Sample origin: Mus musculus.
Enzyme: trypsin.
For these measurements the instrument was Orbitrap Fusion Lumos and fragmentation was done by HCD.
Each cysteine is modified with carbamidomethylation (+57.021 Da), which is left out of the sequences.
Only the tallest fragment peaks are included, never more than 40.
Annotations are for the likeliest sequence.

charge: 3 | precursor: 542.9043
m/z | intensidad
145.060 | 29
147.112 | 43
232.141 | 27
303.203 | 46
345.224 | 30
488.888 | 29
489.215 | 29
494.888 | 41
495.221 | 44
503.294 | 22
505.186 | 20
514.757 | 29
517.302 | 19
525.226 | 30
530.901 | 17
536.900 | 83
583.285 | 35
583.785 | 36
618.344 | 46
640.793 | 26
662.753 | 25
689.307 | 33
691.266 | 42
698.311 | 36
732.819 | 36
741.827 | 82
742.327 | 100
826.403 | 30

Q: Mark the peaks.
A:
y1 +K 147.112
y3 +GV 303.203
y5 +VD 517.302
y6 +T 618.344
y10++ 514.757
y11++ +H 583.285
y12++ +D 640.793
y13++ +D 698.311
y14++ +S 741.827
y14+++ 494.888
b2 +GS 145.060
b10++ 505.186
b13++ +TVD 662.753
b14++ +G 691.266
y13-H2O++ 689.307
y14-H2O++ 732.819
precursor-H2O+++ 536.900
y14+++ isotope 495.221
y11++ isotope 583.785
y14++ isotope 742.327

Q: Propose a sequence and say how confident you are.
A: GSSDDHGSEHTVDGVK [0.99]